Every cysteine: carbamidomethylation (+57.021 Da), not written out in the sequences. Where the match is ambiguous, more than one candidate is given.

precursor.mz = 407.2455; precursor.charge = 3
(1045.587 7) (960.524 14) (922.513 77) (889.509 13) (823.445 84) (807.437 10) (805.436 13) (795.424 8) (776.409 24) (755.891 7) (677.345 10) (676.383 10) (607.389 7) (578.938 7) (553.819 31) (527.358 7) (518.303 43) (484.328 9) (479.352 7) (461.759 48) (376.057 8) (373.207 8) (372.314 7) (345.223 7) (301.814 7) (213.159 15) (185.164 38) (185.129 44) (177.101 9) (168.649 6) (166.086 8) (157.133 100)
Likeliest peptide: LAIVFRFPEK (high, 99%)
Calculated monoisotopic mass: 1218.7125 Da | Matched intensity: 74% | Order taken from the database: R6-F7, P8-K10
Labelled peaks:
157.133: a2
185.129: b2
185.164: IV-CO internal
213.159: IV internal
373.207: y3
461.759: y7++
518.303: y8++
553.819: y9++
676.383: y5
805.436: y6-H2O
823.445: y6
922.513: y7

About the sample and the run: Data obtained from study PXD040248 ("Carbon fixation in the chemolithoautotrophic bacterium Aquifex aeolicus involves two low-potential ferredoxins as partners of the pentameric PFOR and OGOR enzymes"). Organism(s): Aquifex aeolicus. The sample: strain: VF5; material: cells; medium: SME mineral medium with H2/CO2 and thiosulfate; time: late exponential phase; extract: soluble fraction. Proteins were digested with trypsin. Fragmentation was carried out by HCD, with Q Exactive as the instrument.